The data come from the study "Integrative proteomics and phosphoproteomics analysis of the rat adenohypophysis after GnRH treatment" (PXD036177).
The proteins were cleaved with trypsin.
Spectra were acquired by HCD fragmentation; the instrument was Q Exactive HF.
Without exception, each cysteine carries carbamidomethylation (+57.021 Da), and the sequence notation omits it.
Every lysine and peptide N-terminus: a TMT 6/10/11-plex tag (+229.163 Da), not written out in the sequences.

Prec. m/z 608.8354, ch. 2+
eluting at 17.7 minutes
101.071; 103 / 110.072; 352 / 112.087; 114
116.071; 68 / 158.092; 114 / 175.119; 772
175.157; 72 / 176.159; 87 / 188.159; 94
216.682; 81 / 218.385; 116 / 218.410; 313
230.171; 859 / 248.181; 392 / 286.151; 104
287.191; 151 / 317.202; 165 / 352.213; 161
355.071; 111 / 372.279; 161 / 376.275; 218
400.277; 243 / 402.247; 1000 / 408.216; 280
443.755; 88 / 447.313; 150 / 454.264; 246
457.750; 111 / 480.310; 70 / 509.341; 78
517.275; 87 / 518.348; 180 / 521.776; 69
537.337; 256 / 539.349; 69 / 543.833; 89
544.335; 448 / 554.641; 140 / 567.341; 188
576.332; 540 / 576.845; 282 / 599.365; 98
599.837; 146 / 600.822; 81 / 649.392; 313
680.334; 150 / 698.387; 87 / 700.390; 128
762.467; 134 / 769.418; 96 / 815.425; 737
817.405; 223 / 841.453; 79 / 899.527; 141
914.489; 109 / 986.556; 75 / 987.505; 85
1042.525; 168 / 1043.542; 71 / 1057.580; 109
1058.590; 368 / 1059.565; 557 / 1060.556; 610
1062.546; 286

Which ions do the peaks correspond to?
175.12 = y1; 402.25 = y3; 517.28 = y4; 680.33 = y5; 817.41 = y6; 287.19 = b1; 400.28 = b2; 537.34 = b3; 700.39 = b4; 815.43 = b5; 408.22 = b5²⁺; 914.49 = b6; 457.75 = b6²⁺; 521.78 = b7²⁺; 158.09 = y1-NH3; 286.15 = y2-NH3; 372.28 = a2; 509.34 = a3; 599.84 = precursor-H2O²⁺; 101.07 = Imm-Q; 110.07 = Imm-H; 112.09 = Imm-R-NH3; 230.17 = tag ion

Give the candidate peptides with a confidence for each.
GLHYDVQR (0.99)
Probable co-eluting peptide: SHIMAAK, charge 2, m/z 608.37; its peaks: 376.28 = y1; 447.31 = y2; 454.26 = b2; 518.35 = y3; 649.39 = y4; 698.39 = b4; 769.42 = b5